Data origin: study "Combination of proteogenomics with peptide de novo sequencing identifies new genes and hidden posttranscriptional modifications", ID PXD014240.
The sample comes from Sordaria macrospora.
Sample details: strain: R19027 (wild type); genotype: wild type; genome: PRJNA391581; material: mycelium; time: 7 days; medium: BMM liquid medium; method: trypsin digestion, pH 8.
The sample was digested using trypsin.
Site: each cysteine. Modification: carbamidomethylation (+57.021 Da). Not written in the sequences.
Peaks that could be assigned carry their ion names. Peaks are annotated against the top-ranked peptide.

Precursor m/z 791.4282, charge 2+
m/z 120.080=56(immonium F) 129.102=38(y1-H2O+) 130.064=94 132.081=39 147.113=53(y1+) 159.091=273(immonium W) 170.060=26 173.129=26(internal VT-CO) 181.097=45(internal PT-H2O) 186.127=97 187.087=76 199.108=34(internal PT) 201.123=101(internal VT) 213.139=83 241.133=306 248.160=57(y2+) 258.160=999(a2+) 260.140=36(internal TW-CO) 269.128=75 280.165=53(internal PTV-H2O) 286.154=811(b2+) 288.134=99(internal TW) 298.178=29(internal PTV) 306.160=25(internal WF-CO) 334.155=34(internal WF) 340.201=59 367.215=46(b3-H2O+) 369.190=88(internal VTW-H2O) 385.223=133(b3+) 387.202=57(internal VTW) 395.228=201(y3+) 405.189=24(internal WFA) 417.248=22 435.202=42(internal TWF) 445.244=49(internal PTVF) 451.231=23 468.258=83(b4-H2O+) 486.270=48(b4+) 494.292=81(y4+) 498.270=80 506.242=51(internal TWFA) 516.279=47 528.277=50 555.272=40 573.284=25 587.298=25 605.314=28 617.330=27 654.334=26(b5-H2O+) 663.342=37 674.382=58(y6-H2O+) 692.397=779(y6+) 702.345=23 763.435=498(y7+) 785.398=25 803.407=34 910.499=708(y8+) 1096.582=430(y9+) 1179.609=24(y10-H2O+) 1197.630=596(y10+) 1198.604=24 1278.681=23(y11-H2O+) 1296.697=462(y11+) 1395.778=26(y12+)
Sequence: WVVTWFAPTVFTK
Est. probability: 99%
Mods: none
Theoretical neutral mass: 1580.8391 Da
Precursor error: +1.7 ppm
Intensity explained: 84%
Backbone bonds with an ion: 11 of 12
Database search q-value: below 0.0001
From protein: Uncharacterized protein (SMACR_08259, A0A8S8ZMH0)
Residues: 158-170
Species: Sordaria macrospora
Neutral mass: 1580.842 Da
Order not fixed by the main ion series: P8-T9